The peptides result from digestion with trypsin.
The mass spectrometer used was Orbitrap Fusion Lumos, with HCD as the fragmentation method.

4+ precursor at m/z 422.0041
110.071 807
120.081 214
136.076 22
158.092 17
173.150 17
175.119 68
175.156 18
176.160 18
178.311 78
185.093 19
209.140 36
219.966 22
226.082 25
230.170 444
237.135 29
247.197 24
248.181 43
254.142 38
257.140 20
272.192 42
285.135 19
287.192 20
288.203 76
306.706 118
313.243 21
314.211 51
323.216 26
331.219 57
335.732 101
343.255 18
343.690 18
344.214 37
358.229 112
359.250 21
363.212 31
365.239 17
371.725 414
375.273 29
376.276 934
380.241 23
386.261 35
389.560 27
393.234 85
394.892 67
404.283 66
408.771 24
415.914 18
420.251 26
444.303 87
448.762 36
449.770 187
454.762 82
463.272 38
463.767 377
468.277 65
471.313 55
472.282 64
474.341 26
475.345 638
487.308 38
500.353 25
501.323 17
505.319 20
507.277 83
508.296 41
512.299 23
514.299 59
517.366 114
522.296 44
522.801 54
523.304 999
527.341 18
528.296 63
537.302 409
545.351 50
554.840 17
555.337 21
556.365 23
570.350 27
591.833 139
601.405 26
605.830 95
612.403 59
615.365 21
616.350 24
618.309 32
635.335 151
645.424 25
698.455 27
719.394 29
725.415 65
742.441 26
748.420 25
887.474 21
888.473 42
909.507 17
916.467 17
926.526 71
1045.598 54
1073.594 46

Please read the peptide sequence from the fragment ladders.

The uncharged mass of the precursor at m/z 422.0041 (4+) is 1683.987 Da.

In the y series, reading runs from the C-terminus and begins at water plus a proton (19.018):
y1 376.276: +357.258 = K(+229.16)
y2 475.345: +99.069 = V
y3 612.403: +137.058 = H
From the last y ion to the intact peptide (MH+): 1072.59 = a gap of unknown composition

Reading the b ions from the N-terminus, with a proton (1.007) as the start:
b1 358.229: +357.222 = Q with the terminal +229.16
b2 471.313: +113.084 = L/I
b4 742.441: +271.128 = a mass that would fit D + R
b6 926.526: +184.085 = a mass that would fit P + S
b7 1073.594: +147.068 = F
From the last b ion to the whole peptide (MH+, less water): 593.39 = a gap of unknown composition

That gives (tmt)-QL(271.128 Da)(184.085 Da)FHVK(tmt); these steps do not settle the rest. Each L may be isoleucine.

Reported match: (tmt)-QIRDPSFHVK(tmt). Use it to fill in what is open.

RD weighs 271.128, for the gap of 271.128.
PS weighs 184.085, for the gap of 184.085.
Peptide mass: 1683.983 Da (calculated).

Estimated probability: 99%
Marked peaks:
imm(H) 110.07
imm(F) 120.08
internal-PS 185.09
internal-HV-28 209.14
intact tag 230.17
internal-HV 237.14
internal-FH-28 257.14
internal-FH 285.14
y3^2 306.71
b3^2 314.21
b1 358.23
y1-17 359.25
b4-17^2 363.21
b4^2 371.73
y1 376.28
y4^2 380.24
b5^2 420.25
b6-18^2 454.76
y6-18^2 463.27
b6^2 463.77
b2 471.31
y6^2 472.28
y2 475.35
b7-18^2 528.30
b7^2 537.30
b8^2 605.83
y3 612.40
b4-17 725.42
b4 742.44
b6-17 909.51
b6 926.53
a7 1045.60
b7 1073.59